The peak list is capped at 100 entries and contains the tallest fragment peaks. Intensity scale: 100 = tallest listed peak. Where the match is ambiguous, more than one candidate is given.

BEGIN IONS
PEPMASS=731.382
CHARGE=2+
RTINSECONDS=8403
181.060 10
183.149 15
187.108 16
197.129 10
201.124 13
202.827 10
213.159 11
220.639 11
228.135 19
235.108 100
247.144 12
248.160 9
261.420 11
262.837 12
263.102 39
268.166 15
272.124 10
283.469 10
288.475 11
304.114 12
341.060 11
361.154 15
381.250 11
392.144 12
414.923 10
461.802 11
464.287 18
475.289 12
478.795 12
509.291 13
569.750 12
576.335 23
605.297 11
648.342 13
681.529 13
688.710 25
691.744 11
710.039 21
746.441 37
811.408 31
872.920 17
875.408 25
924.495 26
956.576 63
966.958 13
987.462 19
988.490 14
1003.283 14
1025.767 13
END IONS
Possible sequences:
  DFENPLGLTINTK (99%)
Modified residues: none
Elemental formula: C65H104N16O22
Calculated monoisotopic mass: 1460.7511 Da
Intensity explained: 38%
Species: Chlorobaculum tepidum
Observed mass: 1460.749 Da
Ions assigned:
| m/z | ion |
|---|---|
| 235.11 | a2+ |
| 248.16 | y2+ |
| 263.10 | b2+ |
| 268.17 | int(PLG) |
| 381.25 | int(PLGL) |
| 392.14 | b3+ |
| 475.29 | y4+ |
| 478.80 | y9++ |
| 576.34 | y5+ |
| 746.44 | y7+ |
| 956.58 | y9+ |

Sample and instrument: Derived from Chlorobaculum tepidum TLS. Conditions of this sample: material: whole cell lysate; time: 40 hours post incubation. Enzyme used for proteolysis: trypsin. Spectra were acquired by HCD fragmentation.